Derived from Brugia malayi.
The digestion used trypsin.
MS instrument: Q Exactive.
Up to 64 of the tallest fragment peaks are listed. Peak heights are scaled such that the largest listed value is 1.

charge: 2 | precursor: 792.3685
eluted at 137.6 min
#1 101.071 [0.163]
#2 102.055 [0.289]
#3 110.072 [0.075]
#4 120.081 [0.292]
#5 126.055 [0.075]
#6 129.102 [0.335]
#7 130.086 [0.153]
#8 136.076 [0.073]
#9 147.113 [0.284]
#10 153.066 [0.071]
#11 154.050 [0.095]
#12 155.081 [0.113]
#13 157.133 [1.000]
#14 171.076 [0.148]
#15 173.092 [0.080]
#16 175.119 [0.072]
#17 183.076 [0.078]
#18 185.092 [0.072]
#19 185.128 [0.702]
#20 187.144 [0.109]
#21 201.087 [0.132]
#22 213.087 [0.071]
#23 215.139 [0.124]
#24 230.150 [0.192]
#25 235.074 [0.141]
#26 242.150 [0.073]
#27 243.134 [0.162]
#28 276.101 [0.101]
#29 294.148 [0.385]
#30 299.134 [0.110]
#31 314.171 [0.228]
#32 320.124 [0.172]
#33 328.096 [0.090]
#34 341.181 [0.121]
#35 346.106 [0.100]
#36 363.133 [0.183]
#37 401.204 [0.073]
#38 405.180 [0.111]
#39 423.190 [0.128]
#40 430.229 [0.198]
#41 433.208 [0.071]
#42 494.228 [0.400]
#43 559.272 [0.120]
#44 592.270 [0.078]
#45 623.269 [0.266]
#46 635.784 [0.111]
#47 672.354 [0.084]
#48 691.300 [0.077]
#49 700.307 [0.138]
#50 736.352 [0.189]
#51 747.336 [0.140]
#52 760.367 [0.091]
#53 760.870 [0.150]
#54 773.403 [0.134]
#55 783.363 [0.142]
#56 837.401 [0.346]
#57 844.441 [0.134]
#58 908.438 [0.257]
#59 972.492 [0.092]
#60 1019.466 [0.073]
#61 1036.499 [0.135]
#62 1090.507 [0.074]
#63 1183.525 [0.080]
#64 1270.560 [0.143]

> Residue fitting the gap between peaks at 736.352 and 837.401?
Gap 101.049: threonine (T), residue mass 101.048.

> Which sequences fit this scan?
ALESM[Oxidation]QATLEAEM[Oxidation]K
Chance of being right: 99%
Could also be: -

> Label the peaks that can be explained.
147.113: y1 +K, 294.148: y2 +M[Oxidation], 423.190: y3 +E, 494.228: y4 +A, 623.269: y5 +E, 736.352: y6 +L, 837.401: y7 +T, 908.438: y8 +A, 1036.499: y9 +Q, 1183.525: y10 +M[Oxidation], 592.270: y10^2, 1270.560: y11 +S, 635.784: y11^2, 700.307: y12^2 +E, 185.128: b2 +AL, 314.171: b3 +E, 401.204: b4 +S, 747.336: b7 +M[Oxidation]QA, 1090.507: b10 +TLE, 129.102: y1-H2O, 130.086: y1-NH3, 230.150: y2-CH4SO, 405.180: y3-H2O, 430.229: y4-CH4SO, 559.272: y5-CH4SO, 672.354: y6-CH4SO, 773.403: y7-CH4SO, 844.441: y8-CH4SO, 972.492: y9-CH4SO, 1019.466: y9-NH3, 691.300: y12-H2O^2, 157.133: a2, 760.367: p-CH4SO^2, 783.363: p-H2O^2, 155.081: int AT-H2O, 173.092: int AT, 183.076: int EA-H2O, 187.144: int TL-CO, 201.087: int EA, 215.139: int TL, 235.074: int SM[Oxidation], 243.134: int LE, 276.101: int M[Oxidation]Q, 363.133: int SM[Oxidation]Q, 101.071: Q immonium, 102.055: E immonium, 760.870: p-CH4SO^2 iso1

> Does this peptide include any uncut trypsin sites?
None present.

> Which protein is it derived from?
BMA-MYO-3 (Bma-myo-3, A0A1P6BIP7), residues 1607 to 1620.